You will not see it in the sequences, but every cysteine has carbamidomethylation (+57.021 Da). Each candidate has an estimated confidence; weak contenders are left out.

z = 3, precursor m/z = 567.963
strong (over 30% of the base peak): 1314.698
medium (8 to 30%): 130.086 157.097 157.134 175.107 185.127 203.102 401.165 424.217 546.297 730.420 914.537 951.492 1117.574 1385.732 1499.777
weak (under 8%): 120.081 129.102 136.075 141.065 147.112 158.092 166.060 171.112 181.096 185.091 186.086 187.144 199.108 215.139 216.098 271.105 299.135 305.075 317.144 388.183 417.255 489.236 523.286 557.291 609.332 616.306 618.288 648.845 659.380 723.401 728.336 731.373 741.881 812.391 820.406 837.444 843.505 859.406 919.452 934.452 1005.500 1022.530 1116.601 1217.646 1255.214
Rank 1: TTNAPTSDALALENRK [very strong]
Theoretical neutral mass: 1700.8693 Da
Share of listed intensity explained: 73%
Cleavages seen: 12 of 15
Source protein: Outer membrane protein TolC (SAMN05444388_102476, A0A1M5JCZ8)
Protein positions: 242-257
Species: Flavobacterium johnsoniae
Labelled peaks:
  147.112 y1
  417.255 y3
  546.297 y4
  659.380 y5
  730.420 y6
  843.505 y7
  914.537 y8
  1116.601 y10
  1217.646 y11
  609.332 y11^2+
  1314.698 y12
  1385.732 y13
  1499.777 y14
  203.102 b2
  317.144 b3
  388.183 b4
  129.102 y1-18
  130.086 y1-17
  648.845 y12-18^2+
  741.881 y14-17^2+
  185.091 b2-18
  299.135 b3-18
  175.107 a2
  157.134 AL-28 internal
  158.092 NA-28 internal
  171.112 PT-28 internal
  181.096 PT-18 internal
  185.127 AL internal
  186.086 NA internal
  199.108 PT internal
  216.098 TN internal
  401.165 PTSD internal

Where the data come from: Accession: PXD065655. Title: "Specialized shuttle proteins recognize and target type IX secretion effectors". The sample was obtained from Flavobacterium johnsoniae. The sample: strain: CJ1827 (streptomycin-resistant derivative of ATCC 17061); material: cell lysate; medium: Casitone Yeast Extract (CYE); extract: anti-GFP co-immunoprecipitation after DSSO cross-linking. The protein sample was treated with trypsin for digestion. MS instrument: Q Exactive Plus. Charge deconvolution was applied to those fragments whose charge was readable.